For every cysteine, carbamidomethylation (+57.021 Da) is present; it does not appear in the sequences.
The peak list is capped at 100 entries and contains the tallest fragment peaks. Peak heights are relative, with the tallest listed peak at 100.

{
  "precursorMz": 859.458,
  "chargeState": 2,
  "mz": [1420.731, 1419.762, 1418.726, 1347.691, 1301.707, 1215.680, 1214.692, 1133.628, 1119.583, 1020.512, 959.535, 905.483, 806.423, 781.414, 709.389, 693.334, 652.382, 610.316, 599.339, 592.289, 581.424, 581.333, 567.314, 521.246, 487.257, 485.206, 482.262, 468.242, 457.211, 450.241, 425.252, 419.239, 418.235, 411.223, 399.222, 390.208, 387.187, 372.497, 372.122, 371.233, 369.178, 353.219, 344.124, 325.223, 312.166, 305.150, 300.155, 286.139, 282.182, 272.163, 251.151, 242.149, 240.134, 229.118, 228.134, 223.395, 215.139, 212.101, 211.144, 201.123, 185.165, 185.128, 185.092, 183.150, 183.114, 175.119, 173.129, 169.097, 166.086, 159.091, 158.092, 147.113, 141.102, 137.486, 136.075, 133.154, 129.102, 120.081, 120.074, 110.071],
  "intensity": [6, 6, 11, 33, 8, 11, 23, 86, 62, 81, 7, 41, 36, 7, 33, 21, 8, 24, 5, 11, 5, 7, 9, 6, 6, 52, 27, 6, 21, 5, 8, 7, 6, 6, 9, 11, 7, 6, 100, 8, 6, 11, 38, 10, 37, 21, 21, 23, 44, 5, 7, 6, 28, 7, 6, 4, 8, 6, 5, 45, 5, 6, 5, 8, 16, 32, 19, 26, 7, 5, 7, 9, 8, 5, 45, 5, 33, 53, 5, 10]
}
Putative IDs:
1. VTVADLVDVITAMGTGR, probability 99%
PTMs: none
Molecular formula: C73H128N20O25S
Monoisotopic mass: 1716.9080 Da
Cleavages seen: 12 of 16
Precursor neutral mass: 1716.901 Da
Order not shown by the fragments: V1-T2, D5-L6, G14-G16
Assigned peaks:
158.092	y1-NH3
173.129	a2
175.119	y1
183.114	b2-H2O
201.123	b2
282.182	b3-H2O
286.139	int VAD
300.155	int ADL
353.219	b4-H2O
371.233	b4
387.187	int TVAD
390.208	y4
399.222	int VADL
468.242	b5-H2O
521.246	y5
581.333	b6-H2O
592.289	y6
599.339	b6
693.334	y7
806.423	y8
905.483	y9
1020.512	y10
1119.583	y11
1347.691	y13
1418.726	y14

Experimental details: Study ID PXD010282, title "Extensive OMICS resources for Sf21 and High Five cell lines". The study's record names Spodoptera frugiperda and Trichoplusia ni. Sample conditions: strain: Sf21; material: cells; extract: tryptic peptides, high pH reversed-phase prefractionated; method: MaxQuant Andromeda peak list, HCD FTMS. The digestion used trypsin. These are deconvoluted peaks, so an ion of higher charge, the precursor included, can appear at its 1+ m/z.